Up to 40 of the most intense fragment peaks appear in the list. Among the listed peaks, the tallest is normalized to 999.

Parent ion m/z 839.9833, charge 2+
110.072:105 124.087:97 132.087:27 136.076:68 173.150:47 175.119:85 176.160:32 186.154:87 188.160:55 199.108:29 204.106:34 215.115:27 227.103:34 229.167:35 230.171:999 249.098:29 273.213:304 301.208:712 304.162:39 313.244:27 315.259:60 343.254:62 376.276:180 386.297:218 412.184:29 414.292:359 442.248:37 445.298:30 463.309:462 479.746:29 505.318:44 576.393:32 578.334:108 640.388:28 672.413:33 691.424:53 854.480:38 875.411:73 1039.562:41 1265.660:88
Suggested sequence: [TMT6plex]-AIPEGQYIDSK[TMT6plex]
Est. probability: 0.90
Modified residues: a TMT 6/10/11-plex tag on the N-terminus and a TMT 6/10/11-plex tag on K11; Precursor error: +10.5 ppm; Intensity explained: 78%; Bond coverage: 8 of 10; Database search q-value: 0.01; Protein match: Myosin-2 (Myh2, G3UW82); Observed mass: 1677.952 Da
Identified fragments: [(136.076, "Imm-Y"), (199.108, "internal PE-CO"), (227.103, "internal PE"), (230.171, "tag ion"), (273.213, "a1"), (301.208, "b1"), (376.276, "y1"), (386.297, "a2"), (412.184, "internal PEGQ"), (414.292, "b2"), (445.298, "y2-H2O"), (463.309, "y2"), (578.334, "y3"), (640.388, "b4"), (691.424, "y4"), (854.480, "y5"), (1039.562, "y7"), (1265.660, "y9")]

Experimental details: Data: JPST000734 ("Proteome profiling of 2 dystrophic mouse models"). Sample origin: Mus musculus. Sample details: strain: C57BL/6 background; material: tibialis anterior muscle; health: mixed: healthy and Duchenne muscular dystrophy models; time: 80 weeks of age; multiplexed genotypes: wild type, mdx, mdx52 (3 mice each); fraction: IEF fraction 41. The proteins had been digested by trypsin. These are HCD spectra acquired on Q Exactive.